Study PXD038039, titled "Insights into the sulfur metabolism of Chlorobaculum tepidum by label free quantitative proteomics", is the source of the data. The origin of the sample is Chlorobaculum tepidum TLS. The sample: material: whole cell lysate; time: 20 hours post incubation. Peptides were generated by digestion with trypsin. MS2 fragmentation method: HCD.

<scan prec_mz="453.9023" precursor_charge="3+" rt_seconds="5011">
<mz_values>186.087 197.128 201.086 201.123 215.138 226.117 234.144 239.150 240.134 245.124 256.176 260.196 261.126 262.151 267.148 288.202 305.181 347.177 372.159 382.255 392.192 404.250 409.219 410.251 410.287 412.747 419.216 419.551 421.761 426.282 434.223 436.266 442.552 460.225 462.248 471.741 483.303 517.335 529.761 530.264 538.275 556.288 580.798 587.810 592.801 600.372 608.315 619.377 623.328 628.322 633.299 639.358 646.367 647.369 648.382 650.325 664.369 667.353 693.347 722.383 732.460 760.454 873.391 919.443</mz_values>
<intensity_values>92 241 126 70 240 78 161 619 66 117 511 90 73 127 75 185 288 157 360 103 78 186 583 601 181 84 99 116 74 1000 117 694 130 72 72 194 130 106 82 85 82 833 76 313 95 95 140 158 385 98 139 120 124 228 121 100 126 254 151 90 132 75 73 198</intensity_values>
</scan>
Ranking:
1. NAVRPEHFFSR, probability 99%
PTMs: none | Molecular formula: C61H90N20O16 | Monoisotopic mass: 1358.6844 Da | Precursor error: +0.5 ppm | Explained intensity: 31% | Backbone bonds with an ion: 8 of 10 | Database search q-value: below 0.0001 | Protein: Glutamyl-tRNA reductase (hemA, Q93ST4) | Residues: 81-91 | Observed mass: 1358.685 Da
Fragment ions:
186.09: b2
245.12: y2-NH3
262.15: y2
267.15: b3-H2O
347.18: y5^2+
392.19: y3-NH3
409.22: y3
460.23: y7^2+
529.76: y8-NH3^2+
530.26: y8-NH3^2+ isotope
538.28: y8^2+
556.29: y4
587.81: y9^2+
623.33: y10^2+
639.36: a6
650.33: b6-NH3
667.35: b6
693.35: y5
919.44: y7